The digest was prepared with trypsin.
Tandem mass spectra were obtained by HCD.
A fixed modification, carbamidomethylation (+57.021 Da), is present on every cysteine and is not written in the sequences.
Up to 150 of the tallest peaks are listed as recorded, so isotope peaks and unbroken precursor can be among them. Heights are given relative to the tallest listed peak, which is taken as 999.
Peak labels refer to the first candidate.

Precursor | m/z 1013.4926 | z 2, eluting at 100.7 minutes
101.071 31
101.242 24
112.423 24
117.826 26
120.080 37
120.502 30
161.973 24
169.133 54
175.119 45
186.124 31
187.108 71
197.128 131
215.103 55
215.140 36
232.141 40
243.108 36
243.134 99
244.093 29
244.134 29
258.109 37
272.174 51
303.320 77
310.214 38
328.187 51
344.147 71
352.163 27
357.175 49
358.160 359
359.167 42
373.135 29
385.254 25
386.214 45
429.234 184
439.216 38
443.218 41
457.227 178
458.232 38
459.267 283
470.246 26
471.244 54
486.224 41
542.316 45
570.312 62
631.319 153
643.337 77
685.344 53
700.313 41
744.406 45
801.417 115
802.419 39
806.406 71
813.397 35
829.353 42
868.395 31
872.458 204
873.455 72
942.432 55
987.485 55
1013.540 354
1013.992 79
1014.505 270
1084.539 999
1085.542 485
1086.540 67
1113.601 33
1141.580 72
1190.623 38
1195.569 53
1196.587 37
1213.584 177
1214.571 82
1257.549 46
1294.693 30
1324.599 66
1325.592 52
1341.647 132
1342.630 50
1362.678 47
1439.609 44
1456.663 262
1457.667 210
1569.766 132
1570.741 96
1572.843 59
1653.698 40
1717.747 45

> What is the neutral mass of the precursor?
2024.971 Da; that is (m/z − 1.00728) times 2.

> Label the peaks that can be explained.
175.12 y1 +R
232.14 y2 +G
459.27 y5 +GGL
631.32 y7 +GN[Deamidated]
744.41 y8 +L
801.42 y9 +G
872.46 y10 +A
987.49 y11 +D
1084.54 y12 +P
1213.58 y13 +E
1341.65 y14 +Q
1456.66 y15 +D
1569.77 y16 +L
243.13 b2 +LE
358.16 b3 +D
457.23 b4 +V
570.31 b5 +L
685.34 b6 +D
813.40 b7 +Q
942.43 b8 +E
1195.57 y13-H2O
1324.60 y14-NH3
439.22 b4-H2O
215.14 a2
429.23 a4
542.32 a5
187.11 DV-CO internal
215.10 DV internal
244.09 DQ internal
258.11 QE internal
328.19 DVL internal
344.15 EDV internal
357.18 LDQ internal
373.14 DQE internal
101.07 imm Q
359.17 b3 iso1
458.23 b4 iso1
802.42 y9 iso1
873.46 y10 iso1
1085.54 y12 iso1
1086.54 y12 iso2
1325.59 y14-NH3 iso1
1457.67 y15 iso1

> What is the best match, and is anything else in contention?
- LEDVLDQEPDAGLGN[Deamidated]GGLGR [very strong, 98%]

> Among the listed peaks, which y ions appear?
y1, y2, y5, y7, y8, y9, y10, y11, y12, y13, y14, y15 and y16.

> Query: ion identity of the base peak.
mz=1084.539; ion=y12; description=the last 12 residues (PDAGLGNGGLGR), charge 1+